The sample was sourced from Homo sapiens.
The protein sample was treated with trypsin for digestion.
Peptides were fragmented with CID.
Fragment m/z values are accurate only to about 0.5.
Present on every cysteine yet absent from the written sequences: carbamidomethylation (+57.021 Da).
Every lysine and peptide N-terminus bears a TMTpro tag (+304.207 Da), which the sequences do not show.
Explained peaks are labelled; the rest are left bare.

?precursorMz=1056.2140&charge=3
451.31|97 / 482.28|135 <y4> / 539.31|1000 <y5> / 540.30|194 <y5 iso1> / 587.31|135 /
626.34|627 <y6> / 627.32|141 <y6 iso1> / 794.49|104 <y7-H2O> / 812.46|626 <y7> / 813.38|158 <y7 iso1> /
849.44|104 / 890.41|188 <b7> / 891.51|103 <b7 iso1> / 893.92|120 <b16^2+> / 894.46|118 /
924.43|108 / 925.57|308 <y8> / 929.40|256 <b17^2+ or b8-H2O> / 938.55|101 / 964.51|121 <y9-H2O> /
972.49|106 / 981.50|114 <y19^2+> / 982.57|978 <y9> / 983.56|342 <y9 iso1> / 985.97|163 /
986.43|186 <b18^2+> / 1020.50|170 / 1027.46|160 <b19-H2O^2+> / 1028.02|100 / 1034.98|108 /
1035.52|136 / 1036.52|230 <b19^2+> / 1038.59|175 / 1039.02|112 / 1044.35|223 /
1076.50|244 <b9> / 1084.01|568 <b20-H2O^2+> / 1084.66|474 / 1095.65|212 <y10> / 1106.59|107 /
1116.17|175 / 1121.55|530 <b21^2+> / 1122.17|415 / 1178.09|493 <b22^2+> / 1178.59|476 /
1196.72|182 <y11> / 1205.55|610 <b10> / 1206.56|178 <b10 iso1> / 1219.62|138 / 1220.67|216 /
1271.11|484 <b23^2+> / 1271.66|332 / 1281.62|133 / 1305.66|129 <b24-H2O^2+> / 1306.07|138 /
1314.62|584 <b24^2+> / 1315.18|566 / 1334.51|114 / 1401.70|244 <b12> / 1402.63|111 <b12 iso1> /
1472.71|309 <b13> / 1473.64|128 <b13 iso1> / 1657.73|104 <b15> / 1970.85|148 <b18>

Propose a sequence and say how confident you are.
ASSDGPAGEEPVAGQEALTLGLWSGPLPR
Estimated confidence: 99%
Alternatives: n/a

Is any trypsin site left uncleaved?
None were missed.

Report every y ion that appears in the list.
y4, y5, y6, y7, y8, y9, y10, y11 and y19.

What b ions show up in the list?
b7, b9, b10, b12, b13, b15, b16, b18, b19, b21, b22, b23 and b24.